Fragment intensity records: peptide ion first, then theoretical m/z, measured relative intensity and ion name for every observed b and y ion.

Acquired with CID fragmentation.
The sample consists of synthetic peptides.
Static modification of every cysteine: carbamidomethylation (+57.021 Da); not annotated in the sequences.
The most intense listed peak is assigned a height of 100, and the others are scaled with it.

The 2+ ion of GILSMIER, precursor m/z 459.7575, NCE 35
171.113 28 b2
175.119 10 y1
274.647 1 y4++
284.197 33 b3
304.162 14 y2
318.163 1 y5++
371.229 19 b4
374.705 70 y6++
417.246 40 y3
431.247 17 y7++
502.269 16 b5
548.286 28 y4
615.353 9 b6
635.318 100 y5
744.396 10 b7
748.402 96 y6
861.486 1 y7

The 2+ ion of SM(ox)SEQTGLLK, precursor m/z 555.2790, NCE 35
147.113 1 y1
235.075 26 b2
260.197 10 y2
266.179 1 y5++
322.107 4 b3
330.208 1 y6++
373.281 3 y3
430.302 12 y4
438.245 1 y8++
451.149 4 b4
511.763 7 y9++
531.350 14 y5
579.208 4 b5
659.409 16 y6
680.256 3 b6
737.277 1 b7
788.451 13 y7
850.361 6 b8
875.483 100 y8
963.445 8 b9
1022.519 1 y9

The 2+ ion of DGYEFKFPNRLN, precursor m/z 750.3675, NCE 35
246.145 1 y2
336.119 8 b3
380.709 1 y6++
402.246 3 y3
444.756 2 y7++
465.162 14 b4
516.289 4 y4
518.290 9 y8++
582.812 5 y9++
612.230 16 b5
613.342 99 y5
627.799 13 b10++
664.343 5 y10++
684.341 31 b11++
692.854 100 y11++
740.325 3 b6
760.410 67 y6
887.393 37 b7
888.505 38 y7
984.446 1 b8
1035.573 19 y8
1098.489 1 b9
1164.616 4 y9
1254.590 1 b10
1327.679 1 y10
1367.674 1 b11

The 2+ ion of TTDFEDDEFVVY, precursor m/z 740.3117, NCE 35
281.150 22 y2
318.130 1 b3
380.218 3 y3
465.198 3 b4
527.286 13 y4
594.241 15 b5
656.329 7 y5
709.268 100 b6
771.356 2 y6
824.294 6 b7
886.383 4 y7
953.337 13 b8
1015.425 4 y8
1100.406 19 b9
1162.494 1 y9
1199.474 90 b10
1277.521 1 y10
1298.542 46 b11

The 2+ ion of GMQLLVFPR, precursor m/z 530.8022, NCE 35
175.119 2 y1
189.069 2 b2
272.172 26 y2
316.200 1 y5++
317.128 10 b3
419.240 100 y3
430.212 17 b4
436.771 22 y7++
502.292 2 y8++
518.309 61 y4
543.296 34 b5
631.393 27 y5
642.364 83 b6
744.477 17 y6
789.433 27 b7
872.535 5 y7
886.486 2 b8

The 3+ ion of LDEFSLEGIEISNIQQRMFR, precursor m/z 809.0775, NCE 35
229.118 2 b2
305.168 1 y4++
322.187 1 y2
358.161 10 b3
369.197 1 y5++
433.227 1 y6++
453.228 1 y3
489.769 2 y7++
505.229 9 b4
546.790 9 y8++
590.306 13 y9++
592.261 5 b5
609.329 1 y4
646.848 7 y10++
705.345 9 b6
711.370 35 y11++
737.388 1 y5
767.912 16 y12++
834.388 8 b7
860.944 100 y14++
891.409 3 b8
917.486 67 y15++
978.530 1 y7
1004.494 3 b9
1052.523 1 b18++
1092.573 2 y8
1126.057 1 b19++
1133.536 2 b10
1179.605 1 y9
1246.620 2 b11
1333.652 1 b12
1421.732 1 y11
1447.695 1 b13
1560.779 1 b14
1816.896 1 b16

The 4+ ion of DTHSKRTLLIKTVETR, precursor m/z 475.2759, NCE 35
175.119 8 y1
177.574 1 b3++
190.427 1 b5+++
203.108 2 y3++
217.082 5 b2
221.090 1 b4++
242.461 4 b6+++
245.145 3 y6+++
252.642 12 y4++
276.144 54 b7+++
276.167 54 y2
282.840 1 y7+++
285.138 3 b5++
303.166 15 y5++
313.838 2 b8+++
320.534 1 y8+++
351.533 1 b9+++
354.141 8 b3
358.229 5 y9+++
363.188 5 b6++
367.214 6 y6++
389.228 3 b10+++
405.209 92 y3
413.712 7 b7++
431.926 16 b11+++
441.173 6 b4
465.609 13 b12+++
470.254 1 b8++
480.298 4 y8++
486.644 9 y12+++
498.631 8 b13+++
504.278 80 y4
515.654 29 y13+++
526.796 31 b9++
536.840 8 y9++
541.646 15 b14+++
561.341 75 y14+++
569.268 20 b5
575.328 18 b15+++
583.338 90 b10++
587.364 16 y10++
595.023 9 y15+++
605.325 50 y5
647.385 100 b11++
665.414 2 y11++
697.909 3 b12++
725.369 4 b6
729.462 2 y12++
733.420 6 y6
747.444 2 b13++
772.978 1 y13++
826.417 1 b7
841.507 1 y14++
846.504 1 y7
862.489 1 b15++
939.501 1 b8
959.588 1 y8
1052.585 4 b9
1165.669 4 b10

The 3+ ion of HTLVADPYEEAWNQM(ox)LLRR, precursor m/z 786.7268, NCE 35
239.114 5 b2
279.198 1 y4++
319.169 1 b6++
331.220 1 y2
352.198 1 b3
416.745 1 y6++
444.304 1 y3
449.227 1 b8++
451.266 3 b4
522.303 2 b5
557.388 1 y4
578.269 1 b10++
602.324 6 y9++
637.330 11 b6
666.846 3 y10++
704.424 1 y5
706.828 1 b12++
731.367 2 y11++
734.383 2 b7
812.899 1 y12++
832.482 1 y6
861.425 100 y13++
897.446 1 b8
901.396 1 b15++
918.939 8 y14++
946.525 1 y7
954.457 19 y15++
957.938 1 b16++
1003.991 25 y16++
1014.480 1 b17++
1026.489 1 b9
1060.533 60 y17++
1132.604 1 y8
1155.532 1 b10
1203.641 1 y9
1226.569 1 b11
1332.684 1 y10
1412.648 1 b12

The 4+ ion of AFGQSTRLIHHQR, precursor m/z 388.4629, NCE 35
147.417 1 y3+++
152.092 1 y2++
175.119 1 y1
193.103 1 y4+++
219.113 5 b2
220.622 1 y3++
276.134 1 b3
289.151 1 y4++
303.178 1 y2
320.526 1 y7+++
354.209 1 y8+++
371.205 2 b10+++
383.220 1 y9+++
402.235 1 y6++
404.193 1 b4
416.891 1 b11+++
425.906 1 y10+++
440.236 1 y3
444.913 100 y11+++
480.286 1 y7++
491.225 1 b5
493.936 18 y12+++
556.304 1 b10++
574.326 1 y9++
577.295 1 y4
592.273 1 b6
624.833 1 b11++
638.355 1 y10++
666.866 1 y11++
688.863 1 b12++
690.379 1 y5
803.464 1 y6
959.565 1 y7
974.542 1 b9

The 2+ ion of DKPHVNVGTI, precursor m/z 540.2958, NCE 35
233.150 8 y2
244.129 11 b2
289.158 1 b5++
290.171 6 y3
341.182 1 b3
346.180 1 b6++
370.208 1 y7++
389.239 4 y4
395.714 5 b7++
424.225 4 b8++
474.749 100 b9++
478.241 18 b4
503.282 16 y5
577.309 27 b5
602.351 9 y6
691.352 10 b6
739.410 5 y7
790.421 25 b7
836.462 73 y8
847.442 16 b8
948.490 9 b9
964.557 1 y9

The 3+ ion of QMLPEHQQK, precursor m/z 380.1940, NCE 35
138.089 1 y2++
147.113 5 y1
202.119 1 y3++
260.106 4 b2
270.648 25 y4++
275.171 3 y2
335.169 7 y5++
368.676 31 b6++
373.190 7 b3
383.696 36 y6++
403.230 8 y3
440.238 100 y7++
470.243 2 b4
496.735 15 b8++
505.758 21 y8++
540.289 26 y4
599.286 1 b5
669.331 6 y5
736.345 1 b6
766.384 1 y6
864.403 1 b7

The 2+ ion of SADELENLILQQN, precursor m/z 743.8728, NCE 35
261.119 12 y2
274.103 1 b3
389.178 19 y3
403.146 3 b4
502.262 79 y4
516.230 12 b5
615.346 55 y5
645.273 26 b6
728.430 19 y6
759.316 6 b7
842.473 41 y7
872.400 40 b8
971.516 20 y8
985.484 100 b9
1084.600 9 y9
1098.568 47 b10
1213.642 1 y10
1226.626 27 b11
1328.669 1 y11
1354.685 7 b12

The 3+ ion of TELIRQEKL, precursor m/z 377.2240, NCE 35
132.102 1 y1
195.123 1 y3++
231.098 14 b2
259.153 1 y4++
260.197 1 y2
307.187 1 b5++
337.203 3 y5++
344.182 1 b3
371.216 1 b6++
389.239 1 y3
393.745 12 y6++
435.738 1 b7++
450.287 100 y7++
457.266 1 b4
499.785 1 b8++
514.809 15 y8++
517.298 1 y4
613.367 1 b5
673.399 1 y5
741.425 1 b6
786.483 1 y6
870.468 1 b7